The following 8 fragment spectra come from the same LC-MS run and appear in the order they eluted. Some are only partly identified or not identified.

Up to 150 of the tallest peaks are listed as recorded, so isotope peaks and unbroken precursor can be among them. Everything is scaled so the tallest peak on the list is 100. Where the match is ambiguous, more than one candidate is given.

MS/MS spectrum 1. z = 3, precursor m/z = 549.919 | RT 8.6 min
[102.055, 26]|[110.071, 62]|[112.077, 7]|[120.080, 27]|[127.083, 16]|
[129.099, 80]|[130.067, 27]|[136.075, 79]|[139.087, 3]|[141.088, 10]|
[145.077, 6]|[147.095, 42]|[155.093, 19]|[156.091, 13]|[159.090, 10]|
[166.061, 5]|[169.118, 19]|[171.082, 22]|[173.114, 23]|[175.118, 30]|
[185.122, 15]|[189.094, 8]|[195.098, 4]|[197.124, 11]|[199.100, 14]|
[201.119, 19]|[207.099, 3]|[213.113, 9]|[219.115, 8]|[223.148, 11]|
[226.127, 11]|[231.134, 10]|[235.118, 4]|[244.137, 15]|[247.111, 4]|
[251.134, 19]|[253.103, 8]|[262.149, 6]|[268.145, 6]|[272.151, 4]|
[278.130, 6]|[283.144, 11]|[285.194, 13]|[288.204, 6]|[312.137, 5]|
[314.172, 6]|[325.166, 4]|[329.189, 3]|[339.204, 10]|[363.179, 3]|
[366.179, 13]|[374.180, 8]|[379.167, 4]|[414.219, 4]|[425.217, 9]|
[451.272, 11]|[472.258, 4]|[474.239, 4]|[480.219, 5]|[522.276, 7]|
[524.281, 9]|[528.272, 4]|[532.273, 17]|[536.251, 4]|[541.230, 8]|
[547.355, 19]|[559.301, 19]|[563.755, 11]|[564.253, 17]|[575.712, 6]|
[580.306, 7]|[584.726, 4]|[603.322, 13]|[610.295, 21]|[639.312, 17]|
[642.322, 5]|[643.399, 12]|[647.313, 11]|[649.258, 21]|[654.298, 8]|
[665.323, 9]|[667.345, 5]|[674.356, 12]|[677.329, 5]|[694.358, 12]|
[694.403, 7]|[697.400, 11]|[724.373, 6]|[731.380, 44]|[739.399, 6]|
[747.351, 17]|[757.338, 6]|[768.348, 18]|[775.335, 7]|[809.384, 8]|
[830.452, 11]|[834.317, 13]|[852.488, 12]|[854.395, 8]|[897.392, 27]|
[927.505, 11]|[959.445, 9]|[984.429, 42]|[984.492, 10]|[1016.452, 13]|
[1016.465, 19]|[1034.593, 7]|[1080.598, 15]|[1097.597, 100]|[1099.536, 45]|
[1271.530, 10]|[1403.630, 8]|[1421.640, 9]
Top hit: YFKGNNDDNEYLR [probable]
Modifications: none
Formula: C72H102N20O25
Bonds covered: 7 of 12
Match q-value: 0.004
Labelled peaks:
y1 175.12
y2 288.20
y3 451.27
y4 580.31
y5 694.36
y6 809.38
b5 610.30
y5-NH3 677.33
a2 283.14
immonium E 102.06
immonium F 120.08
immonium Y 136.08

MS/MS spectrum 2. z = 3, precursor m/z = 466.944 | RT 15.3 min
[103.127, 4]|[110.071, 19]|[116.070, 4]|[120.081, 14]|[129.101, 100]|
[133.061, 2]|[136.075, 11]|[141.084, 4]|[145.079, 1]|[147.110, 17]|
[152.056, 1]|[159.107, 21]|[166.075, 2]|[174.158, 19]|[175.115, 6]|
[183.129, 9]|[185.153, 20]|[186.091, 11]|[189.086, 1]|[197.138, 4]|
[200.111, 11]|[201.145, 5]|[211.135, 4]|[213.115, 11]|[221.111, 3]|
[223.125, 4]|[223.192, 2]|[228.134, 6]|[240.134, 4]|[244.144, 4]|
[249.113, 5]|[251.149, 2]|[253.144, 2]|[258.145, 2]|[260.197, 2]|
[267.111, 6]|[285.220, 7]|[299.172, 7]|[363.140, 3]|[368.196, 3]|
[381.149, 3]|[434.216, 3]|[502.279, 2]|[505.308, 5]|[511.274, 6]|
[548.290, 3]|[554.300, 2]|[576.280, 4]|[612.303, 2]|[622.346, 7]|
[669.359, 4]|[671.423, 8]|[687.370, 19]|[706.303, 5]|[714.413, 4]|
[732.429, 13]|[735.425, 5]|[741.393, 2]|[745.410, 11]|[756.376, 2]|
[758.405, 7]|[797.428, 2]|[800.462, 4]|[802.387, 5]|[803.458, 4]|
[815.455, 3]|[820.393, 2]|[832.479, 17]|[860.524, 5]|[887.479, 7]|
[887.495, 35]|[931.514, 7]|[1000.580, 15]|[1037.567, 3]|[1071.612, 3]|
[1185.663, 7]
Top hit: VLNAISEARPSIK at M+1 [confident]
Modifications: none
Formula: C61H108N18O19
Bonds covered: 8 of 12
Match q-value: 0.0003
Labelled peaks:
y1 147.11
y2 260.20
y6 671.42
y7 800.46
y8 887.50
y9 1000.58
y10 1071.61
y11 1185.66
y1-H2O 129.10

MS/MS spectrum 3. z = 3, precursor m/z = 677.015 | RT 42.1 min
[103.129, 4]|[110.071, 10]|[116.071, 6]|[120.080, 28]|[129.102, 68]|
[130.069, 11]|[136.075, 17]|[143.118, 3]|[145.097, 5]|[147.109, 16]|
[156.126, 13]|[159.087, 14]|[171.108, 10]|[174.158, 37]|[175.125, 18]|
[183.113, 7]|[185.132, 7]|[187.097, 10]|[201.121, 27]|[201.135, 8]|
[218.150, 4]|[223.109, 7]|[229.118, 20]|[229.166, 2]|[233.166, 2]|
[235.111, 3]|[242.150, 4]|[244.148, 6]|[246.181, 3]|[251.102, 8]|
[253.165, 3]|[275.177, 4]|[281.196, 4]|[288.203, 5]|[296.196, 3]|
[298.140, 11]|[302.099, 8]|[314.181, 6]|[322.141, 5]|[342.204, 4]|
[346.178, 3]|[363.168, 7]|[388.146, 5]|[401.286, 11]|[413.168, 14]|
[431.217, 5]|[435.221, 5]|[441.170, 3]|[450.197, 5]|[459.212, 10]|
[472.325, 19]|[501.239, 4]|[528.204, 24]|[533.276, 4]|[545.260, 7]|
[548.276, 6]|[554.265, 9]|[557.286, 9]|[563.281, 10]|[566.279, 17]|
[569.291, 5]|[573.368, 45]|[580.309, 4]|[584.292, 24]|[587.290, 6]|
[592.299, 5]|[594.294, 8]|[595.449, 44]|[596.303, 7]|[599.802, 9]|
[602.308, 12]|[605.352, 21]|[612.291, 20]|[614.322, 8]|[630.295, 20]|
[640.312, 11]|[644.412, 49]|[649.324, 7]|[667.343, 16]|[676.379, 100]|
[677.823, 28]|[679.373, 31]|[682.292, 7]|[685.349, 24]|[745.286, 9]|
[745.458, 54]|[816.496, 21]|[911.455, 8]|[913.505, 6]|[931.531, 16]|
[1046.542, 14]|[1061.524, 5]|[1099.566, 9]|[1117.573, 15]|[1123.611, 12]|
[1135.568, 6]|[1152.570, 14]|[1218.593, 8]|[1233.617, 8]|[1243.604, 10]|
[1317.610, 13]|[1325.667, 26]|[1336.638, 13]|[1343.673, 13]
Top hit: LLDGSGAAPEADDATATAILR at M+1 [confident]
Modifications: none
Formula: C85H142N24O33
Bonds covered: 13 of 20
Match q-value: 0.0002
Labelled peaks:
y2 288.20
y3 401.29
y4 472.33
y5 573.37
y6 644.41
y7 745.46
y8 816.50
y9 931.53
y10 1046.54
y11 1117.57
y13 1343.67
b3 342.20
b7 614.32
b8 685.35
b10 911.46
y9-H2O 913.51
y11-H2O 1099.57
y13-H2O 1325.67
b7-H2O 596.30
b8-H2O 667.34
int. APE 298.14
int. ADD 302.10
int. PEAD 413.17

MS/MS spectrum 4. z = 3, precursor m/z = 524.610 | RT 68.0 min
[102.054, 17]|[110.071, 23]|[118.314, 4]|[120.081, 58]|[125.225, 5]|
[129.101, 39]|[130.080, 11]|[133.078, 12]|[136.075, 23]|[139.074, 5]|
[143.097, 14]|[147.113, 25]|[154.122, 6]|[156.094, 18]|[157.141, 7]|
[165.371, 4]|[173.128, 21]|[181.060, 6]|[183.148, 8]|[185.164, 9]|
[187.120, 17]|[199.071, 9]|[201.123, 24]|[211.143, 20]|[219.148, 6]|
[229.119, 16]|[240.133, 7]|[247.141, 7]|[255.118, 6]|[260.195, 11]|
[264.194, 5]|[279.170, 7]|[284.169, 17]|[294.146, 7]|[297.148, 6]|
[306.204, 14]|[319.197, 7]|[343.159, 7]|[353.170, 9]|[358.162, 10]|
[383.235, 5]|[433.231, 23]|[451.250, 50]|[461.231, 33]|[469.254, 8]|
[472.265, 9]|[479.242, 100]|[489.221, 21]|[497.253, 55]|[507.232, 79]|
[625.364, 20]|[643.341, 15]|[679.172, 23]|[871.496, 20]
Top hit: EDIVDQFVELVHK at M+1 [likely]
Labelled peaks:
y1 147.11
y2 284.17
y3 383.24
y5 625.36
y7 871.50
b3 358.16
y1-H2O 129.10
a1 102.05
immonium H 110.07
immonium F 120.08

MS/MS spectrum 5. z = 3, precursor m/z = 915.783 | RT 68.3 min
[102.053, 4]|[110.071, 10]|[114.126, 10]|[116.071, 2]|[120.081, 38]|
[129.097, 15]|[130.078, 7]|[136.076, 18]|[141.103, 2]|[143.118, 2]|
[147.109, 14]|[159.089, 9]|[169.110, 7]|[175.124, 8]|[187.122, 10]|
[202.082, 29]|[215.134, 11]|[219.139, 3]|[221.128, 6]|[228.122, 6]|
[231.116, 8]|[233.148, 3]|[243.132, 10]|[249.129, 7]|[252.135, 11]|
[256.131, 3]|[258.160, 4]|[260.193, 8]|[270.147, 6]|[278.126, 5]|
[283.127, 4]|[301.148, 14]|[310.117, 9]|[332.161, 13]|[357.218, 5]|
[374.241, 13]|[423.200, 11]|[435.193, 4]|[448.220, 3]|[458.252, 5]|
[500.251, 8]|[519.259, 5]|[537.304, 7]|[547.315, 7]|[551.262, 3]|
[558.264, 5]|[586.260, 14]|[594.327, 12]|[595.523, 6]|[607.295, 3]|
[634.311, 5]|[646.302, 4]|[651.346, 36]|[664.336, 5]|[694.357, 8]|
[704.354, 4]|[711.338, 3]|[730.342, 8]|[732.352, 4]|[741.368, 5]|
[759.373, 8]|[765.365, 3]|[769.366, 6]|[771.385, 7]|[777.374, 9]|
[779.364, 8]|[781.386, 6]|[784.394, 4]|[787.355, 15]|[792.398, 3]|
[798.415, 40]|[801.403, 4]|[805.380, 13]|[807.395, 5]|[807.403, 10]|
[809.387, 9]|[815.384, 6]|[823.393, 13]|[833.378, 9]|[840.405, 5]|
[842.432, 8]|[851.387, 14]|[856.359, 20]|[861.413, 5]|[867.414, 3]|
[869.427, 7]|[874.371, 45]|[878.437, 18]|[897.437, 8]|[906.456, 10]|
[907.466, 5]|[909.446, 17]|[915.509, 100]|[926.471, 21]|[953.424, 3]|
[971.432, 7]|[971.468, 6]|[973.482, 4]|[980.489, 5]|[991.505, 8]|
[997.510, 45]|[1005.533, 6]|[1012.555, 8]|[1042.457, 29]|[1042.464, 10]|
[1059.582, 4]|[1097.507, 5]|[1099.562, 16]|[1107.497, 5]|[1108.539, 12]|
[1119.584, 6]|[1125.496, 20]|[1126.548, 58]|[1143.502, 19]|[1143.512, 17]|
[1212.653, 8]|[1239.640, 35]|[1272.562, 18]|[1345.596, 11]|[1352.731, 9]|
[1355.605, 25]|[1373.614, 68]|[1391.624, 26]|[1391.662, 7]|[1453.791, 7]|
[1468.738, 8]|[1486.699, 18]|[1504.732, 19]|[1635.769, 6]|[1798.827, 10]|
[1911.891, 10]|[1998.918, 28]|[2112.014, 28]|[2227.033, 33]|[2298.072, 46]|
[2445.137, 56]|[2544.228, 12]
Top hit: N(+0.98)GHLYSGGSPATFTLIEAQFGGYNLK at M+2 [probable]
Modifications: deamidation on N1
Formula: C125H183N31O39
Bonds covered: 19 of 25
Labelled peaks:
y2 260.19
y3 374.24
y4 537.30
y5 594.33
y6 651.35
y7 798.42
y8 926.47
y9 997.51
y10 1126.55
y11 1239.64
y12 1352.73
y13 1453.79
b3 310.12
b4 423.20
b5 586.26
b9 874.37
b10 971.43
b11 1042.46
b12 1143.50
b14 1391.62
b15 1504.73
b16 2+ 809.39
b18 2+ 909.45
b19 2+ 973.48
y3-NH3 357.22
y6-NH3 634.31
y7-NH3 781.39
y9-NH3 980.49
y10-H2O 1108.54
y14-NH3 2+ 792.40
y15-H2O 2+ 842.43
y16-NH3 2+ 878.44
b9-H2O 856.36
b10-H2O 953.42
b12-H2O 1125.50
b13-H2O 1272.56
b14-H2O 1373.61
b15-H2O 1486.70
a5 558.26
int. SGG 202.08
int. IE 243.13
int. PAT-H2O 252.14
int. SPA 256.13
int. PAT 270.15
int. GYNL 448.22
immonium H 110.07
immonium F 120.08
immonium Y 136.08

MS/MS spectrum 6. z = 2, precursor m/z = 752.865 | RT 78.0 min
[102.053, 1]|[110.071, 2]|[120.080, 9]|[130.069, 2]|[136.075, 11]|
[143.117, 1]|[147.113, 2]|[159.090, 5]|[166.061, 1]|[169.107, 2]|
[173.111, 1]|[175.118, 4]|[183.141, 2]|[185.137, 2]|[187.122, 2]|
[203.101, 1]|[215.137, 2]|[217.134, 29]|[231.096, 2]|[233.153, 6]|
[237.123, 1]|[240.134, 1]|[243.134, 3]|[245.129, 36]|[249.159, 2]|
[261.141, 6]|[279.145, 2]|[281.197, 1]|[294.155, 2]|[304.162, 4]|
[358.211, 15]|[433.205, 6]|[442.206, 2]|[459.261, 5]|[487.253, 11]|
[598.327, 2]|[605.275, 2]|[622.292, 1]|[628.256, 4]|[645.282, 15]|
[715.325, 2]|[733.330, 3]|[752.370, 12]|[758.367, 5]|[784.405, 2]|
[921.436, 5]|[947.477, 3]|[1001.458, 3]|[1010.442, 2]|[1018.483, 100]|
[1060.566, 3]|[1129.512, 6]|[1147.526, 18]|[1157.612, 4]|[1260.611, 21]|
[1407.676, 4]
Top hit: PFLEPYLPDEER [confident]
Modifications: none
Formula: C70H101N15O22
Bonds covered: 10 of 11
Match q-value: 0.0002
Labelled peaks:
y1 175.12
y2 304.16
y3 433.21
y5 645.28
y6 758.37
y7 921.44
y8 1018.48
y9 1147.53
y10 1260.61
y11 1407.68
b2 245.13
b3 358.21
b4 487.25
y5-NH3 628.26
y8-NH3 1001.46
y9-H2O 1129.51
y10-NH3 2+ 622.29
a2 217.13
a4 459.26
int. LE-CO 215.14
int. LE 243.13
int. PYLPDE 715.33
immonium F 120.08
immonium Y 136.08

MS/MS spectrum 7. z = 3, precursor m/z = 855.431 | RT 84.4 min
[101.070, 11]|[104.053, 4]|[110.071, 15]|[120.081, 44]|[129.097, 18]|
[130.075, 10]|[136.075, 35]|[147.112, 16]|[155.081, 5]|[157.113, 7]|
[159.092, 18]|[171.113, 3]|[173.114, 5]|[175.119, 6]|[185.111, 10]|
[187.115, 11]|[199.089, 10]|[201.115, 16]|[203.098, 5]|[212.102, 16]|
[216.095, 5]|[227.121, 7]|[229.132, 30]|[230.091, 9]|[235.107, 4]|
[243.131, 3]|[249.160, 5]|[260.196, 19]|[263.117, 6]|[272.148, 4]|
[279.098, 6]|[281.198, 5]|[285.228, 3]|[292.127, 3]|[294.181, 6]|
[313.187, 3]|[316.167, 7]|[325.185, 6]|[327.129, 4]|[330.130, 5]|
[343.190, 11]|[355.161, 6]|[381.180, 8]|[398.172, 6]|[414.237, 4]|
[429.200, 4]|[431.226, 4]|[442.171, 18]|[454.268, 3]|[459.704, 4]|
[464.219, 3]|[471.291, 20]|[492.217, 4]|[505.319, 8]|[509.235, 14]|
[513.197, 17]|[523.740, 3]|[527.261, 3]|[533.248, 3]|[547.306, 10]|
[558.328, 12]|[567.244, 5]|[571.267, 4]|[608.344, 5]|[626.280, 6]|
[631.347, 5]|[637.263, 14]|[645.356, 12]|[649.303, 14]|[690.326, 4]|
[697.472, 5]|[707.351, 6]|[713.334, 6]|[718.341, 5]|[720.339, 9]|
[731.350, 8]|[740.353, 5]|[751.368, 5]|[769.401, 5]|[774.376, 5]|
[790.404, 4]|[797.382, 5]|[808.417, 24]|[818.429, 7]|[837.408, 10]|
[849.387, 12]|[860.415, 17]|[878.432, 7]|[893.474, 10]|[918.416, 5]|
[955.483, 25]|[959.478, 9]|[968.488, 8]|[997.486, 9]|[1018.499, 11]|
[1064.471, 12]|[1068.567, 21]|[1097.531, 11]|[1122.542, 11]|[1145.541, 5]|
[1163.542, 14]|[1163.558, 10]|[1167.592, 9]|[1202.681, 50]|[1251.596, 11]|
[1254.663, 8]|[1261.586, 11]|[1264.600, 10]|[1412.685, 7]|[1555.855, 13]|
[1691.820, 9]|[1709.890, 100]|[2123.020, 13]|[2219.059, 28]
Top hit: W(+31.99)IM(+15.99)AVAESQVFSVLFYSSPNLK [probable]
Modifications: dioxidation on W1 and oxidation on M3
Formula: C119H178N26O35S
Bonds covered: 14 of 21
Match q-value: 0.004
Labelled peaks:
y1 147.11
y2 260.20
y4 471.29
y5 558.33
y6 645.36
y7 808.42
y8 955.48
y9 1068.57
y11 1254.66
b5 649.30
b6 720.34
b7 849.39
b9 1064.47
b10 1163.54
y4-NH3 454.27
y7-H2O 790.40
b8-H2O 918.42
b10-H2O 1145.54
int. PNL 325.19
int. FYS 398.17
immonium Q 101.07
immonium M 104.05
immonium F 120.08
immonium Y 136.08
immonium W 159.09

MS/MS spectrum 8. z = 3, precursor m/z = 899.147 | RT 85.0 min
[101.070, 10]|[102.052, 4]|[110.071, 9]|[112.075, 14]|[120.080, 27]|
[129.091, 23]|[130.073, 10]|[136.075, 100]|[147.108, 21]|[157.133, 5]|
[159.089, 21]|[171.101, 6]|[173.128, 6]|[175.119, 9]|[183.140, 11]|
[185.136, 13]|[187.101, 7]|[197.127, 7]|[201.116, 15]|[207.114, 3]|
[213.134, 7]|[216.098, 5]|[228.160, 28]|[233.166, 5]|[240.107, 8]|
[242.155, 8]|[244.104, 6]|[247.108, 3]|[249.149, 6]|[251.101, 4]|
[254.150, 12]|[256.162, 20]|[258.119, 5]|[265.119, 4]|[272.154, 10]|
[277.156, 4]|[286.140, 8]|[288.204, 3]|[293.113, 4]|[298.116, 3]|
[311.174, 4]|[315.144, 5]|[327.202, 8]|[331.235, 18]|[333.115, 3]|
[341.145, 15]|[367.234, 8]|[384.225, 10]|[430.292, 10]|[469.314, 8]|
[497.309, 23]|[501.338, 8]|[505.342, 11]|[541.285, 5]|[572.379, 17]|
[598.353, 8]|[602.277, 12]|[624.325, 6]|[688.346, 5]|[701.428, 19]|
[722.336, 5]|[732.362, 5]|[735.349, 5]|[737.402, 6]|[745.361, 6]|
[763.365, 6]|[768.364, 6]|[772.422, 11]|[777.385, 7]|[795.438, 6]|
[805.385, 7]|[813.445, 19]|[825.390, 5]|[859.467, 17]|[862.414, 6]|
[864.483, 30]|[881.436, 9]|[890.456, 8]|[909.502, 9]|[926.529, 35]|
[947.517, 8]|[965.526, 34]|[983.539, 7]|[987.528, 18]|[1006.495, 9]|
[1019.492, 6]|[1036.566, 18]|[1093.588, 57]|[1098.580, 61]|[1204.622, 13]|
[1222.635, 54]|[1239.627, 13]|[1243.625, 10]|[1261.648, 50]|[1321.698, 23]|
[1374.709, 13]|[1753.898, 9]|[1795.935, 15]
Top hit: K(+27.99)VAGITTNIGDYLVEGATYEAAVALK [possible]; else (+27.99)-KVAGITTNIGDYLVEGATYEAAVALK [unlikely]
Labelled peaks (top candidate):
y3 331.24
y5 501.34
y6 572.38
y7 701.43
y8 864.48
y9 965.53
y10 1036.57
y11 1093.59
y12 1222.64
y13 1321.70
b2 256.16
b3 327.20
b4 384.23
b5 497.31
b6 598.35
b8 813.45
b9 926.53
b10 983.54
b11 1098.58
b12 1261.65
b13 1374.71
b14 2+ 737.40
y9-H2O 947.52
y12-H2O 1204.62
b8-H2O 795.44
b9-NH3 909.50
b11-NH3 2+ 541.29
b12-H2O 1243.63
a5 469.31
int. TN 216.10
int. TY-H2O 247.11
int. TY 265.12
int. YL 277.16
int. IGD 286.14
int. YE 293.11
immonium Y 136.08

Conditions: Peptides were generated by digestion with trypsin.